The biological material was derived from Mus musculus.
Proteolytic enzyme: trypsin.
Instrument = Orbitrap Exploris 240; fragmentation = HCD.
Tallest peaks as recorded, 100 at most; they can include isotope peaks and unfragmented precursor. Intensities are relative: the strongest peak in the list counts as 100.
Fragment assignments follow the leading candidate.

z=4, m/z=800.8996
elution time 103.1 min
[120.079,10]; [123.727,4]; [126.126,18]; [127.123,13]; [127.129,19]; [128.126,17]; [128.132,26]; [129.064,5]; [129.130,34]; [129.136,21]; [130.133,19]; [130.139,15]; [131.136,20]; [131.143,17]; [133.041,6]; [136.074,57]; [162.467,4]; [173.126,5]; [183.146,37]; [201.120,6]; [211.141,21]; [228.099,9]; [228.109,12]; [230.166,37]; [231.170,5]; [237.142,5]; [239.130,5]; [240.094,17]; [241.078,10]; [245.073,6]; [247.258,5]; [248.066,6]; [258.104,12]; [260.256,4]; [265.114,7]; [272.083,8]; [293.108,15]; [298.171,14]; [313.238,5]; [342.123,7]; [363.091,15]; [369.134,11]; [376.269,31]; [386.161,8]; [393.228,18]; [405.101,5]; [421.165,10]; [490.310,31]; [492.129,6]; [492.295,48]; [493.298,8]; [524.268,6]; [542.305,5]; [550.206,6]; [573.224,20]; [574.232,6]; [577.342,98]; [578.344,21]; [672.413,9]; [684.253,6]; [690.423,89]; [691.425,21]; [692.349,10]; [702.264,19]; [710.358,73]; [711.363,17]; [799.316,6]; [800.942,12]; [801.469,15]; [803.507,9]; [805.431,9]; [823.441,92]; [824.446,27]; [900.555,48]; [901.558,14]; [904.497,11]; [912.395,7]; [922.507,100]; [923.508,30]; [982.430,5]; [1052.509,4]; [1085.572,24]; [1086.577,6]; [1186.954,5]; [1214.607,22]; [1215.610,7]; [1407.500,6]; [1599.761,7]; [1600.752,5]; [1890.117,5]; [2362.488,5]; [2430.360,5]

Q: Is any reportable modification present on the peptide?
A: Yes. What should be reported: a TMT 6/10/11-plex tag on the N-terminus, dioxidation on W3, carbamidomethylation on C14 and a TMT 6/10/11-plex tag on K22.

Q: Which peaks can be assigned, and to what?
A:
376.269,y1 +K(tmt)
490.310,y2 +N
577.342,y3 +S
690.423,y4 +L
803.507,y5 +I
900.555,y6 +P
393.228,b1 +(tmt)-Y
492.295,b2 +V
710.358,b3 +W(diox)
823.441,b4 +L
922.507,b5 +V
1085.572,b6 +Y
1214.607,b7 +E
1599.761,b10 +QEQ
672.413,y4-H2O
692.349,b3-H2O
805.431,b4-H2O
904.497,b5-H2O
173.126,internal LS-CO
183.146,internal PL-CO
201.120,internal LS
211.141,internal PL
240.094,internal EQ-H2O
245.073,internal DE
248.066,internal SC(cam)
258.104,internal EQ
265.114,internal YE-CO
293.108,internal YE
298.171,internal PLS
342.123,internal DEP
363.091,internal SC(cam)D
386.161,internal QEQ
405.101,internal C(cam)DE
421.165,internal YEQ
492.129,internal SC(cam)DE
550.206,internal YEQE
573.224,internal PLSC(cam)D
702.264,internal PLSC(cam)DE
133.041,Imm-C(cam)
136.074,Imm-Y
230.166,intact tag
126.126,reporter ion
127.123,reporter ion
127.129,reporter ion
128.126,reporter ion
128.132,reporter ion
129.130,reporter ion
129.136,reporter ion
130.133,reporter ion
130.139,reporter ion
131.136,reporter ion
131.143,reporter ion
231.170,intact tag 13C
493.298,b2 13C
574.232,internal PLSC(cam)D 13C
578.344,y3 13C
691.425,y4 13C
711.363,b3 13C
824.446,b4 13C
901.558,y6 13C
923.508,b5 13C
1086.577,b6 13C
1215.610,b7 13C
1600.752,b10 13C

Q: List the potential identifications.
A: (tmt)-YVW(diox)LVYEQEQPLSC(cam)DEPILSNK(tmt)
Posterior probability: 0.90

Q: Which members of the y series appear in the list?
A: y1, y2, y3, y4, y5 and y6.

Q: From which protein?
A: Phosphatidylethanolamine-binding protein 1 (Pebp1, P70296), residues 120 to 141.

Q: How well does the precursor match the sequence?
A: From the calculated m/z, 800.9111, an error of -14.4 ppm follows.